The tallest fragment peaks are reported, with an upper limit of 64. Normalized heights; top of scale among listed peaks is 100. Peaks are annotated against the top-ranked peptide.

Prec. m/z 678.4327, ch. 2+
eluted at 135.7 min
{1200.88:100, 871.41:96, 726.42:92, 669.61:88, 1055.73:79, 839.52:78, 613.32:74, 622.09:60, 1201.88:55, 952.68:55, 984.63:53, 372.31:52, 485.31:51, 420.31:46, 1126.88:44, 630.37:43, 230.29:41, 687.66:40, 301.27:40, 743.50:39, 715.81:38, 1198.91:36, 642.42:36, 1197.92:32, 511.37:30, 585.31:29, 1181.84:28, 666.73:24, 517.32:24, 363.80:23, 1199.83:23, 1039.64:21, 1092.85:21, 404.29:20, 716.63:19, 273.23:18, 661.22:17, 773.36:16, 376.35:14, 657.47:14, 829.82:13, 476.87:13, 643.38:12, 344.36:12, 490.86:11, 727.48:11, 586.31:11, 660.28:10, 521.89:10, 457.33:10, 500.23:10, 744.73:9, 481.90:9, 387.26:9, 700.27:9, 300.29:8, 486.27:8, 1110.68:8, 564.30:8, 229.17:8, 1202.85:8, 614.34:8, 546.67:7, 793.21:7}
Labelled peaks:
y2-NH3 229.17
a1 273.23
b1 301.27
a2 344.36
b2 or y7++ 372.31
y4-NH3 387.26
y4 404.29
a3 457.33
b3 485.31
b3 isotope 486.27
y5-NH3 500.23
y5 517.32
a4 585.31
b4 613.32
b4 isotope 614.34
y6 630.37
p-H2O++ 669.61
b5 726.42
b5 isotope 727.48
y7 743.50
b6 839.52
y8 871.41
b7 952.68
y9 984.63
b8 1039.64
y10 1055.73
b9 1110.68
b10 1181.84
First choice: [+229.1629]-AALQLLLSAAR
Confidence: high
Mods: a TMT 6/10/11-plex tag on the N-terminus; Calculated monoisotopic mass: 1354.8499 Da; Protein: Nucleolar pre-ribosomal-associated protein 1 (PAPYR_2787, A0ABQ8UR54); Neutral mass: 1354.851 Da; Order not shown by the fragments: none

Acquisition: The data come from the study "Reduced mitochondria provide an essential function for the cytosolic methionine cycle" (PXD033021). The specimen is from Paratrimastix pyriformis. The sample: material: cells; tmt channels: differential centrifugation subcellular fractions (LOPIT). Proteins were subjected to digestion with trypsin. Fragment spectra were generated by CID and measured on Orbitrap Fusion. Fragments were measured at unit resolution, so match them within 0.5 m/z.